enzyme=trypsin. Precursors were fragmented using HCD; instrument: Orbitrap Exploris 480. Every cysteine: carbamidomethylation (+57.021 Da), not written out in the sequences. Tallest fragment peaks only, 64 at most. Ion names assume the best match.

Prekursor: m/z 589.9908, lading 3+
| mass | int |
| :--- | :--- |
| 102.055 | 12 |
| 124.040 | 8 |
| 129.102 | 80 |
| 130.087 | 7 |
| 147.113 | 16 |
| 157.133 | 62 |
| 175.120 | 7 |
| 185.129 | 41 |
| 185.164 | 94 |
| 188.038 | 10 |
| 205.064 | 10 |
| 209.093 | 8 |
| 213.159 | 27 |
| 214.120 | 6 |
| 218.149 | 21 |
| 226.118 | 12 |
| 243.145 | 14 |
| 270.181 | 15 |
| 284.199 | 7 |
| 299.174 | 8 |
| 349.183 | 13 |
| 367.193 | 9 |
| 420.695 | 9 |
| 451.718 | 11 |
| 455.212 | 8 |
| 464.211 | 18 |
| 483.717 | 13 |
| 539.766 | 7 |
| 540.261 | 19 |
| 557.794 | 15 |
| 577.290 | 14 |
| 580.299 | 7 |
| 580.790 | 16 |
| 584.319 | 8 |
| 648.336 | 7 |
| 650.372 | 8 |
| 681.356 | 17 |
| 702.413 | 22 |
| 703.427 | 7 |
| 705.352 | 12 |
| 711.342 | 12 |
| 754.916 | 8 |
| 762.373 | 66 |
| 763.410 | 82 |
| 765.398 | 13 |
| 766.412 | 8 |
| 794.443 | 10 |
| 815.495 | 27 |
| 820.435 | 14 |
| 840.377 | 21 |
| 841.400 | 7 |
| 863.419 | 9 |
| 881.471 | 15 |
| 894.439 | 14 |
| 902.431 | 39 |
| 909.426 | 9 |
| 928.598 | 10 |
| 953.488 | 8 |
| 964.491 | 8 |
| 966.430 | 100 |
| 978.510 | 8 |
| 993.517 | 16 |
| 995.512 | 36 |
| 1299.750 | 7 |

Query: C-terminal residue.
Residue: lysine (K).

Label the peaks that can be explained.
y1 at 147.113, y2 at 218.149, y6 at 702.413, y7 at 815.495, y8 at 928.598, y12 2+ at 650.372, y14 2+ at 763.410, y15 2+ at 820.435, b2 at 243.145, b7 at 711.342, b8 at 840.377, b8 2+ at 420.695, y1-H2O at 129.102, y1-NH3 at 130.087, b2-NH3 at 226.118, precursor-NH3 3+ at 584.319, immonium E at 102.055

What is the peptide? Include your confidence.
1) KNPEGANEIINKLEAK (secure)
Likely co-fragmented peptide: VIGM[Oxidation]GGALDSSR/2 at m/z 589.79, with y1 at 175.120, b2 at 213.159, b3 at 270.181, y3 at 349.183, y4 at 464.211, y5 at 577.290, y7 at 705.352, y8 at 762.373, y10 at 966.430